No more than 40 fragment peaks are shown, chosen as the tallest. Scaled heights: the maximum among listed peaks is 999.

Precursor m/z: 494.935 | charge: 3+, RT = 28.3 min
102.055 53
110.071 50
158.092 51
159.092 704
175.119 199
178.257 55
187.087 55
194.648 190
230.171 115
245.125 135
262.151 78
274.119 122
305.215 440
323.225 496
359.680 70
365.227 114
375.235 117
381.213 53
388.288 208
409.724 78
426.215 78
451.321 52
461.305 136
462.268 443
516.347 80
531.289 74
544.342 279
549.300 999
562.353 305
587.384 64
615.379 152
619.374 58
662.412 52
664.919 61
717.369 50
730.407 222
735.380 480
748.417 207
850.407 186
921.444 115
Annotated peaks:
175.12,y1 +R
262.15,y2 +S
375.24,y3 +L
462.27,y4 +S
549.30,y5 +S
735.38,y6 +W
850.41,y7 +D
921.44,y8 +A
562.35,b2 +EK(+304.21)
748.42,b4 +AD
158.09,y1-NH3
245.13,y2-NH3
531.29,y5-H2O
717.37,y6-H2O
359.68,y6-NH3++
544.34,b2-H2O
615.38,b3-H2O
730.41,b4-H2O
102.06,a1
274.12,internal-WS
619.37,internal-K(+304.21)AD
159.09,imm(W)
305.22,whole tag
Rank 1: EK(+304.21)ADWSSLSR, probability 99%
Calculated monoisotopic mass: 1481.7799 Da
Share of listed intensity explained: 74%
Species: Mus musculus
Neutral mass: 1481.783 Da
Residues the ladder does not order: E1-K2

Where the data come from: This sample is of Mus musculus origin. Conditions of this sample: material: heart. Digestion of the proteins employed trypsin. Instrument: Orbitrap Fusion Lumos, HCD.